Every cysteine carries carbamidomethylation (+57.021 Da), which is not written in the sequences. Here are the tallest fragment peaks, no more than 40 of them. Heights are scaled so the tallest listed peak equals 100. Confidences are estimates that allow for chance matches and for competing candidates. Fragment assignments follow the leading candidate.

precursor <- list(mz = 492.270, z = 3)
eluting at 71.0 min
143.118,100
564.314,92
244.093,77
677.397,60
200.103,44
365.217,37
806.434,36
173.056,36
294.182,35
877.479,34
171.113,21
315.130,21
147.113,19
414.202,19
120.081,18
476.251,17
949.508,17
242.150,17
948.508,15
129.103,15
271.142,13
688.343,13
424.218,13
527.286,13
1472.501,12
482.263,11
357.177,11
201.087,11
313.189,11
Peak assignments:
147.113	y(1) +K
294.182	y(2) +F
365.217	y(3) +A
564.314	y(5) +AQ
677.397	y(6) +L
806.434	y(7) +E
877.479	y(8) +A
948.508	y(9) +A
171.113	b(2) +AV
414.202	b(5) +DGA
527.286	b(6) +L
129.103	y(1)-H2O
476.251	y(4)-NH3
143.118	a(2)
173.056	int DG
200.103	int AQ
201.087	int AE
242.150	int GAL
244.093	int DGA
271.142	int AQA
313.189	int LAQ
357.177	int DGAL
120.081	F immonium
949.508	y(9) iso1
Putative peptide: AVDGALAAELAQAFK (0.99)
Modified residues: none
Elemental formula: C66H107N17O21
Calculated monoisotopic mass: 1473.7827 Da
Bonds covered: 10 of 14
Source protein: Acetyltransferase component of pyruvate dehydrogenase complex (aceF, Q57D12)
Protein's organism: Brucella abortus
Measured neutral mass: 1473.788 Da

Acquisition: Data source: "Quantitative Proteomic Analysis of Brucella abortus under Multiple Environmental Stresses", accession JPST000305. The sample derives from Brucella abortus. The sample: strain: 104-M; material: cells. Protein digestion was performed with trypsin. Spectra from Q Exactive.